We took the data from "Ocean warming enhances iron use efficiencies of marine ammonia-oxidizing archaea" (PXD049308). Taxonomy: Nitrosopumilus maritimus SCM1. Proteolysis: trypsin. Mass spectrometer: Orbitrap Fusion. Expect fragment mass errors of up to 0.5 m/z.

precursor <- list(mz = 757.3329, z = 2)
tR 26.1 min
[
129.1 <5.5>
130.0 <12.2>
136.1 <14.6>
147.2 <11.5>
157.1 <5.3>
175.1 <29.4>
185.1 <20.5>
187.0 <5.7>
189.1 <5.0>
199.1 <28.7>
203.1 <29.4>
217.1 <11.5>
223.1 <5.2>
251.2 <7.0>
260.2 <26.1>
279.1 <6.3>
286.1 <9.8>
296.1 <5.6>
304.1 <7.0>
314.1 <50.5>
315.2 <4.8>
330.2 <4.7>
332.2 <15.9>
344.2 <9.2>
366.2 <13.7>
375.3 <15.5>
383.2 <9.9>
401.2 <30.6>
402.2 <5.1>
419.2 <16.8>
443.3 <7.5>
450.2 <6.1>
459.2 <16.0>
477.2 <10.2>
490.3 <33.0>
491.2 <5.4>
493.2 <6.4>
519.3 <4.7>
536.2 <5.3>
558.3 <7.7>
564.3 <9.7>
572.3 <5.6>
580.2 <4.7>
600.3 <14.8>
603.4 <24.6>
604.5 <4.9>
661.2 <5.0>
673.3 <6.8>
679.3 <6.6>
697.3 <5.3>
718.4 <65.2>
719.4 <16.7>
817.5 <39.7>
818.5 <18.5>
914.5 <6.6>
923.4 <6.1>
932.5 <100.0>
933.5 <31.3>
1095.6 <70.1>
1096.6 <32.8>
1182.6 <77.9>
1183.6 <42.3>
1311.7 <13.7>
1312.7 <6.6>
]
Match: DSESYDVDIDDIK [0.99]
PTMs: none
Chemical formula: C63H96N14O29
Theoretical neutral mass: 1512.6468 Da
Precursor error: +3.0 ppm
Backbone bonds with an ion: 11 of 12
Protein: Thermosome (Nmar_1792, A9A3Y8)
Protein positions: 193-205
Taxon: Nitrosopumilus maritimus
Annotated peaks: 147.2 y_1, 260.2 y_2, 375.3 y_3, 490.3 y_4, 603.4 y_5, 718.4 y_6, 817.5 y_7, 932.5 y_8, 1095.6 y_9, 1182.6 y_10, 1311.7 y_11, 203.1 b_2, 332.2 b_3, 419.2 b_4, 697.3 b_6, 129.1 y_1-18, 130.0 y_1-17, 914.5 y_8-18, 185.1 b_2-18, 314.1 b_3-18, 401.2 b_4-18, 564.3 b_5-18, 679.3 b_6-18, 175.1 a_2, 304.1 a_3, 136.1 immonium Y, 491.2 y_4 M+1, 604.5 y_5 M+1, 719.4 y_6 M+1, 818.5 y_7 M+1, 933.5 y_8 M+1, 1096.6 y_9 M+1, 1183.6 y_10 M+1, 1312.7 y_11 M+1